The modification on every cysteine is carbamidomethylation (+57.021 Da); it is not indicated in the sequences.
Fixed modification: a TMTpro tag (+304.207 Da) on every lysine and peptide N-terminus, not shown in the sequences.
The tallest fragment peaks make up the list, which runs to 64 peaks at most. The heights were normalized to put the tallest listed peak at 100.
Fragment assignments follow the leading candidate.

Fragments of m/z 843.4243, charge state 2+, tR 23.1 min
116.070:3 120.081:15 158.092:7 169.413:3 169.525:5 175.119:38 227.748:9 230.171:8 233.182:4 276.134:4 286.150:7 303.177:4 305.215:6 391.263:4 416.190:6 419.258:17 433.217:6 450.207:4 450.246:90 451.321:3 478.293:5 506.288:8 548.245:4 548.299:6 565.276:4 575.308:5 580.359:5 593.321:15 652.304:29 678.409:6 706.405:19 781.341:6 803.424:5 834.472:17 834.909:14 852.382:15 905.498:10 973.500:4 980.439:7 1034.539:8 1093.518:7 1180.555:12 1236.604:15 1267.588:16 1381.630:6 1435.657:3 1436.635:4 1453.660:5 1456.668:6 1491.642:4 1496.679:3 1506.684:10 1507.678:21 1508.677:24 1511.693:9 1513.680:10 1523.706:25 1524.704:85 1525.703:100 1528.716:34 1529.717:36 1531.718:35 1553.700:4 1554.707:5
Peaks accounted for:
mz,ion
175.119,y1 +R
303.177,y2 +Q
450.246,y3 +F
565.276,y4 +D
652.304,y5 +S
781.341,y6 +E
852.382,y7 +A
980.439,y8 +Q
1093.518,y9 +L
1180.555,y10 +S
1267.588,y11 +S
419.258,b1 +N
506.288,b2 +S
593.321,b3 +S
706.405,b4 +L
834.472,b5 +Q
905.498,b6 +A
1034.539,b7 +E
1236.604,b9 +SD
158.092,y1-NH3
286.150,y2-NH3
433.217,y3-NH3
548.245,y4-NH3
575.308,b3-H2O
391.263,a1
478.293,a2
678.409,a4
834.909,p-NH3^2
276.134,internal FQ
120.081,Imm-F
305.215,intact tag
Suggested sequence: NSSLQAESDFQR (99%)
Monoisotopic mass: 1684.8341 Da
Mass error: -0.0 ppm
Cleavages seen: 11 of 11
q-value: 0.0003
Protein match: Ubiquitin carboxyl-terminal hydrolase 40 (USP40, Q9NVE5)
Location: 412-423
Species: Homo sapiens
Observed mass: 1684.834 Da

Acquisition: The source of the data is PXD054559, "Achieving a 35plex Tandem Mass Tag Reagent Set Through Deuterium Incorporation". The analysed material came from Homo sapiens. Experimental condition: material: cells. Proteins were digested with trypsin. Peptide fragmentation: HCD.